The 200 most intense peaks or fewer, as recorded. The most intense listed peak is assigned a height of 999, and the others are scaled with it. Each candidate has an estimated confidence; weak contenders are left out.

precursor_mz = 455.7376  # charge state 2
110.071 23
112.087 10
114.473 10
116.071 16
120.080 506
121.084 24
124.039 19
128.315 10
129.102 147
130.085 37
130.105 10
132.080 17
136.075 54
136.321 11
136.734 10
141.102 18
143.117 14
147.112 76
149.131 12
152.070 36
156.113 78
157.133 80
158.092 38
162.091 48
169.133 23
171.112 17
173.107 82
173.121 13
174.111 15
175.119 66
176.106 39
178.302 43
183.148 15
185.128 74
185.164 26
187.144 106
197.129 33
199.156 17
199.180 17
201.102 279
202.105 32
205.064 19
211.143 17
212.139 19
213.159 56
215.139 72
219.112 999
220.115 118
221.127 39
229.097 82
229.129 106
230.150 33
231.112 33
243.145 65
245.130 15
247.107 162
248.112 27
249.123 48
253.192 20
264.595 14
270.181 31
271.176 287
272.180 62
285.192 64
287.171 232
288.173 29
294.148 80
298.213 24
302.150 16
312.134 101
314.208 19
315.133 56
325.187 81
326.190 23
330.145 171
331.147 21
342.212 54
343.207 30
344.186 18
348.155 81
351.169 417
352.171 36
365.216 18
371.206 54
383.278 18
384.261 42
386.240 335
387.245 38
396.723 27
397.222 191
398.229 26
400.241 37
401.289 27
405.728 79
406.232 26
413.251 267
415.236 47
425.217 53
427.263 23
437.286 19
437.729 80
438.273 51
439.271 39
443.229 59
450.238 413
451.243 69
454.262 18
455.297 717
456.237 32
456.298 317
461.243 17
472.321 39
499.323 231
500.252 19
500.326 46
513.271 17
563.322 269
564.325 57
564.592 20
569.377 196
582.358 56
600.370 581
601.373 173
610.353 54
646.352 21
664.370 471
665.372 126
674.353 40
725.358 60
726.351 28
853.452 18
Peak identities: {"147.112": "y_1 +K", "294.148": "y_2 +M(+15.99)", "351.169": "y_3 +G", "450.238": "y_4 +V", "563.322": "y_5 +L", "664.370": "y_6 +T", "247.107": "b_2 +(+42.01)-GF", "348.155": "b_3 +T", "461.243": "b_4 +L", "129.102": "y_1-H2O", "130.085": "y_1-NH3", "230.150": "y_2-CH4SO", "287.171": "y_3-CH4SO", "386.240": "y_4-CH4SO", "499.323": "y_5-CH4SO", "600.370": "y_6-CH4SO", "229.097": "b_2-H2O", "330.145": "b_3-H2O", "443.229": "b_4-H2O", "219.112": "a_2", "185.164": "internal LV-CO", "187.144": "internal TL-CO", "197.129": "internal TL-H2O", "205.064": "internal GM(+15.99)", "213.159": "internal LV", "215.139": "internal TL", "221.127": "internal FT-CO", "231.112": "internal FT-H2O", "249.123": "internal FT", "270.181": "internal LVG", "314.208": "internal TLV", "120.080": "F immonium", "121.084": "F immonium iso1", "130.105": "y_1-H2O iso1", "220.115": "a_2 iso1", "248.112": "b_2 iso1", "288.173": "y_3-CH4SO iso1", "331.147": "b_3-H2O iso1", "352.171": "y_3 iso1", "387.245": "y_4-CH4SO iso1", "451.243": "y_4 iso1", "500.326": "y_5-CH4SO iso1", "564.325": "y_5 iso1", "601.373": "y_6-CH4SO iso1", "665.372": "y_6 iso1"}
Likeliest peptide: (+42.01)-GFTLVGM(+15.99)K (70%)
Precursor neutral mass: 909.461 Da

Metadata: The sample was taken from Homo sapiens. Sample details: strain: HEK293T; material: cells; treatment: bait: NME4. Proteolysis: trypsin. Setup: Q Exactive HF, HCD.